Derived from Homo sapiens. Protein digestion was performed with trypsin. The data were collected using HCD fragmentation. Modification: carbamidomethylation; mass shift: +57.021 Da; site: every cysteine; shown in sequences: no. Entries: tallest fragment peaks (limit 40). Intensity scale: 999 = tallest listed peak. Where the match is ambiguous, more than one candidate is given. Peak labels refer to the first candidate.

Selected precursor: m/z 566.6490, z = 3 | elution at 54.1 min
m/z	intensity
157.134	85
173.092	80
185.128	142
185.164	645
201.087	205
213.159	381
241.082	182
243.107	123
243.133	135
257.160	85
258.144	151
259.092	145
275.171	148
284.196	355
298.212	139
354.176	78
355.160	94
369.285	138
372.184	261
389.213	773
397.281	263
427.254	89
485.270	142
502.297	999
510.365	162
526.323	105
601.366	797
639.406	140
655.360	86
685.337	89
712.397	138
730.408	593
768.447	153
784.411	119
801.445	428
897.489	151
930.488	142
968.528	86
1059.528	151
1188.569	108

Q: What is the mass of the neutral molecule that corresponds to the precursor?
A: 1696.925 Da, calculated as (m/z − 1.00728) × 3.

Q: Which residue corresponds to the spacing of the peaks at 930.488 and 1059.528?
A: Observed 129.040, residue mass 129.043, matched to glutamate (E).

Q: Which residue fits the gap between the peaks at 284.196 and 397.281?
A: The residue matching the gap of 113.085 is leucine or isoleucine (L/I), residue mass 113.084.

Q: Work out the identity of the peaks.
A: 275.171: y2, 389.213: y3, 502.297: y4, 601.366: y5, 730.408: y6, 801.445: y7, 930.488: y8, 1059.528: y9, 1188.569: y10, 213.159: b2, 284.196: b3, 397.281: b4, 510.365: b5, 639.406: b6, 768.447: b7, 897.489: b8, 968.528: b9, 257.160: y2-H2O, 258.144: y2-NH3, 372.184: y3-NH3, 485.270: y4-NH3, 712.397: y6-H2O, 784.411: y7-NH3, 185.164: a2, 369.285: a4, 157.134: AL-CO internal, 173.092: EA-CO internal, 185.128: AL internal, 201.087: EA internal, 241.082: EE-H2O internal, 243.107: NQ internal, 243.133: LE internal, 259.092: EE internal, 298.212: ALL internal, 427.254: ALLE internal

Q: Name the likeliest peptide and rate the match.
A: LVALLEEEAEVINQK
Est. probability: 99%

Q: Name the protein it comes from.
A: Bcl-2-like protein 12 (BCL2L12, Q9HB09), residues 129 to 143.

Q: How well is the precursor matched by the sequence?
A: Theory gives m/z 566.6488; the error is then +0.3 ppm.

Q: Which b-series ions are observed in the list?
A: b2, b3, b4, b5, b6, b7, b8 and b9.

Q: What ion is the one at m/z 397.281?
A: m/z 397.281: b4, the first 4 residues (LVAL), charge 1+.